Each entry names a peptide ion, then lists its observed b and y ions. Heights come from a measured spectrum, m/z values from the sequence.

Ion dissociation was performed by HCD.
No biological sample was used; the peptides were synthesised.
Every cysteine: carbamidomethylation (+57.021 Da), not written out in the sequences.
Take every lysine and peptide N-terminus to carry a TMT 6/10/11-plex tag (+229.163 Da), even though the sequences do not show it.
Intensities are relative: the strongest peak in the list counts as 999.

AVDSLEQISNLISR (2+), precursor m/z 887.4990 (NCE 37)
175.119 348 y1
262.151 112 y2
301.207 730 b1
375.235 79 y3
400.276 314 b2
488.319 79 y4
515.303 999 b3
602.335 326 b4
689.394 168 y6
715.419 326 b5
802.478 101 y7
844.461 393 b6
930.537 247 y8
972.520 415 b7
1059.579 146 y9
1085.604 112 b8
1172.636 135 b9
1259.695 550 y11
1286.679 67 b10
1374.722 202 y12
1399.763 45 b11
1473.791 157 y13
1512.847 11 b12

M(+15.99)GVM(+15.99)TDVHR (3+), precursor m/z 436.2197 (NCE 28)
156.593 50 y2^2+
175.119 230 y1
206.127 200 y3^2+
263.640 60 y4^2+
312.178 330 y2
314.164 140 y5^2+
377.206 110 b1
387.682 220 y6^2+
411.246 559 y3
434.227 519 b2
526.273 569 y4
533.295 999 b3
566.770 20 b8^2+
627.321 929 y5
680.331 130 b4
774.356 270 y6
896.406 60 b6
995.474 20 b7

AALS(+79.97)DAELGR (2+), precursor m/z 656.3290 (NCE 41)
175.119 969 y1
232.140 210 y2
301.207 669 b1
345.224 679 y3
372.244 579 b2
474.267 50 y4
485.328 190 b3
545.304 999 y5
660.331 60 y6
767.354 20 b5

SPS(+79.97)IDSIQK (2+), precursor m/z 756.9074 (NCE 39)
317.202 999 b1
376.276 839 y1
414.255 40 b2
504.334 539 y2
617.418 130 y3
704.450 549 y4
819.477 160 y5
932.561 70 y6

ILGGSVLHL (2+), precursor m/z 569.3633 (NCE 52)
269.161 380 y2
343.254 999 b1
382.245 20 y3
456.338 350 b2
513.360 240 b3
570.381 659 b4
657.413 779 b5
756.482 60 b6

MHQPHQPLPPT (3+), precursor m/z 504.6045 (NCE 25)
217.118 120 y2
313.668 10 b3^2+
314.171 430 y3
430.724 20 b5^2+
494.753 320 b6^2+
498.270 20 b2
543.279 90 b7^2+
599.821 999 b8^2+
626.328 40 b3
648.348 30 b9^2+
860.440 20 b5

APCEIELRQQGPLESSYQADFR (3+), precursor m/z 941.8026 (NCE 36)
175.119 150 y1
301.207 340 b1
322.187 999 y2
437.214 20 y3
508.251 20 y4
558.291 30 b3
599.826 50 b8^2+
636.310 30 y5
663.856 20 b9^2+
687.333 150 b4
727.885 30 b10^2+
756.396 70 b11^2+
799.373 40 y6
800.417 80 b5
861.464 50 b13^2+
886.405 40 y7
891.432 30 y15^2+
925.985 70 b14^2+
929.460 170 b6
947.974 170 y16^2+
969.501 30 b15^2+
973.437 150 y8
1012.495 20 y17^2+
1013.017 60 b16^2+
1042.544 50 b7
1069.037 40 y18^2+
1094.549 40 b17^2+
1102.480 50 y9
1133.559 30 y19^2+
1158.578 40 b18^2+
1194.097 20 b19^2+
1213.574 30 y20^2+
1251.610 190 b20^2+
1262.100 250 y21^2+
1312.617 70 y11
1325.144 40 b21^2+
1369.638 90 y12
1497.697 20 y13
1625.755 20 y14

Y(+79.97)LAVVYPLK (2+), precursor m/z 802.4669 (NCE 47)
376.276 579 y1
473.200 849 b1
489.360 110 y2
586.284 549 b2
586.413 549 y3
657.321 999 b3
749.476 140 y4
756.389 480 b4
848.544 10 y5
855.458 120 b5
1018.521 10 b6

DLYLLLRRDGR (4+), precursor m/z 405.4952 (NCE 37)
175.119 90 y1
232.140 480 y2
252.138 30 y4^2+
258.156 20 y6^3+
295.851 30 y7^3+
333.545 40 y8^3+
345.197 999 b1
347.167 70 y3
386.730 30 y6^2+
387.900 50 y9^3+
424.938 20 b8^3+
425.595 110 y10^3+
443.272 50 y7^2+
458.281 879 b2
463.280 20 b9^3+
482.287 50 b10^3+
499.815 60 y8^2+
581.346 50 y9^2+
621.345 430 b3
637.888 20 y10^2+
734.429 80 b4
847.513 10 b5

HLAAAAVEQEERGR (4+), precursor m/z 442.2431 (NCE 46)
175.119 90 y1
184.118 90 b1^2+
194.624 30 y3^2+
232.140 90 y2
240.660 80 b2^2+
259.146 50 y4^2+
276.179 70 b3^2+
311.697 40 b4^2+
367.229 999 b1
387.696 50 y6^2+
388.242 20 y3
452.218 40 y7^2+
480.313 170 b2
501.752 50 y8^2+
517.284 10 y4
537.270 60 y9^2+
551.350 90 b3
572.789 40 y10^2+
608.307 20 y11^2+
622.387 30 b4
693.424 10 b5
774.385 10 y6